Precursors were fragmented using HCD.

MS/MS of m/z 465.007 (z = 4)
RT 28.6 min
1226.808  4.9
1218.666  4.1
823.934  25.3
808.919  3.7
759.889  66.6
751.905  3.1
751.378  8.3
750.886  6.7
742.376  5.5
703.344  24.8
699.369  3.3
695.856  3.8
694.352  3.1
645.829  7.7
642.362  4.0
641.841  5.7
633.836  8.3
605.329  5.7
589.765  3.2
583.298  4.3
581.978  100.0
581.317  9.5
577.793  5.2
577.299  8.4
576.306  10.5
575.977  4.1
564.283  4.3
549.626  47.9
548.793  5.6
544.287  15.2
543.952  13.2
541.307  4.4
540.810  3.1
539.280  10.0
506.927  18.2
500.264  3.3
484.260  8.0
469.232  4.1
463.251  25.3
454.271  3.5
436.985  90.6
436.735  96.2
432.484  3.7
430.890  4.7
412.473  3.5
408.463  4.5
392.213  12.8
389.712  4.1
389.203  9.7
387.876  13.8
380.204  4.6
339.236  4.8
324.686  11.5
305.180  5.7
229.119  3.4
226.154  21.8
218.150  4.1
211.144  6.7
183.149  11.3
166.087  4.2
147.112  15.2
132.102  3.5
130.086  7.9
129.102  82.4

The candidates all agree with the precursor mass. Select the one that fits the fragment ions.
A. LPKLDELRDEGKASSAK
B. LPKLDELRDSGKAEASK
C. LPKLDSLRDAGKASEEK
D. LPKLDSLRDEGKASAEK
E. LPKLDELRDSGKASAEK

A fits best.

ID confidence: firm
Fragment annotation: y1-H2O 129.102, y1-NH3 130.086, y1 147.112, a2 183.149, b2 211.144, y2 218.150, internal PK 226.154, internal LD 229.119, y3 305.180, y7^2+ 324.686, b3 339.236, y8-H2O^2+ 380.204, y11^3+ 387.876, y8^2+ 389.203, y4 392.213, y15^4+ 412.473, y12^3+ 430.890, y16^4+ 436.735, y16^4+ 13C 436.985, y5 463.251, y13^3+ 469.232, y14^3+ 506.927, b9^2+ 540.810, y15^3+ 549.626, y11^2+ 581.317, y16^3+ 581.978, b10^2+ 605.329, b11^2+ 633.836, y12^2+ 645.829, y13-H2O^2+ 694.352, y13^2+ 703.344, y14-H2O^2+ 750.886, y14-NH3^2+ 751.378, y14^2+ 759.889, y15^2+ 823.934